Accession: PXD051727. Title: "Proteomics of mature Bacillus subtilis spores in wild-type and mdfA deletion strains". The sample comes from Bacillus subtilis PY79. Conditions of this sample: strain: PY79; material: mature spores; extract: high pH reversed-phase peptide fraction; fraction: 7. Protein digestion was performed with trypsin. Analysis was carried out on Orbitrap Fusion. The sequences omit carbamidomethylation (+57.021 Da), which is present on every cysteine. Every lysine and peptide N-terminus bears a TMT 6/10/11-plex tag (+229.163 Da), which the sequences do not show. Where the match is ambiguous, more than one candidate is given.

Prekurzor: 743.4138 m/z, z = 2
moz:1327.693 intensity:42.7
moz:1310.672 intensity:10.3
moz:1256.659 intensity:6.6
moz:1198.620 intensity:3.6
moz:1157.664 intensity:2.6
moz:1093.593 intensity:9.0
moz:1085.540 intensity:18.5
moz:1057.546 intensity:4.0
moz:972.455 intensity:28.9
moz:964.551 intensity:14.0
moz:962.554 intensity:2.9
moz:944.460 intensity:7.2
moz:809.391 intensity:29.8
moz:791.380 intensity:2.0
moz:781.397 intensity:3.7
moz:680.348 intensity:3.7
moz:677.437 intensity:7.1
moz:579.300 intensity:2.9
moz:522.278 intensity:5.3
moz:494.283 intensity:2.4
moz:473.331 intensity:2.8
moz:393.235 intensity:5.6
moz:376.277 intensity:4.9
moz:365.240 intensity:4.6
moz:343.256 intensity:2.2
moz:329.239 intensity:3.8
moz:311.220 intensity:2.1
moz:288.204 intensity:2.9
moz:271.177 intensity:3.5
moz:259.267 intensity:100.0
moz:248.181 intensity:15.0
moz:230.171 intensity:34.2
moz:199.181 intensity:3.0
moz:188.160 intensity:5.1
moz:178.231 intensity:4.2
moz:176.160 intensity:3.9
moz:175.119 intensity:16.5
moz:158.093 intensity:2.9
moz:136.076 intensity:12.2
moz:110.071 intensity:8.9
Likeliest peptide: YEGTEYLILR, probability 99%
PTMs: only the fixed ones | Molecular formula: C66[13C]4H109N14[15N]O20 | Monoisotopic mass: 1484.8078 Da | Explained intensity: 50% | Cleavages seen: 9 of 9 | Source protein: Co-chaperonin GroES (groES, P28599) | Protein positions: 76-85 | Observed mass: 1484.813 Da
What each peak is:
moz:1327.693 intensity:42.7 ann:unassigned
moz:1310.672 intensity:10.3 ann:unassigned
moz:1256.659 intensity:6.6 ann:unassigned
moz:1198.620 intensity:3.6 ann:b8
moz:1157.664 intensity:2.6 ann:unassigned
moz:1093.593 intensity:9.0 ann:y9
moz:1085.540 intensity:18.5 ann:b7
moz:1057.546 intensity:4.0 ann:a7
moz:972.455 intensity:28.9 ann:b6
moz:964.551 intensity:14.0 ann:y8
moz:962.554 intensity:2.9 ann:unassigned
moz:944.460 intensity:7.2 ann:a6
moz:809.391 intensity:29.8 ann:b5
moz:791.380 intensity:2.0 ann:b5-18
moz:781.397 intensity:3.7 ann:a5
moz:680.348 intensity:3.7 ann:b4
moz:677.437 intensity:7.1 ann:y5
moz:579.300 intensity:2.9 ann:b3
moz:522.278 intensity:5.3 ann:b2
moz:494.283 intensity:2.4 ann:a2
moz:473.331 intensity:2.8 ann:unassigned
moz:393.235 intensity:5.6 ann:b1
moz:376.277 intensity:4.9 ann:unassigned
moz:365.240 intensity:4.6 ann:a1
moz:343.256 intensity:2.2 ann:unassigned
moz:329.239 intensity:3.8 ann:unassigned
moz:311.220 intensity:2.1 ann:unassigned
moz:288.204 intensity:2.9 ann:y2
moz:271.177 intensity:3.5 ann:y2-17
moz:259.267 intensity:100.0 ann:unassigned
moz:248.181 intensity:15.0 ann:unassigned
moz:230.171 intensity:34.2 ann:whole tag
moz:199.181 intensity:3.0 ann:unassigned
moz:188.160 intensity:5.1 ann:unassigned
moz:178.231 intensity:4.2 ann:unassigned
moz:176.160 intensity:3.9 ann:unassigned
moz:175.119 intensity:16.5 ann:y1
moz:158.093 intensity:2.9 ann:y1-17
moz:136.076 intensity:12.2 ann:Imm-Y
moz:110.071 intensity:8.9 ann:unassigned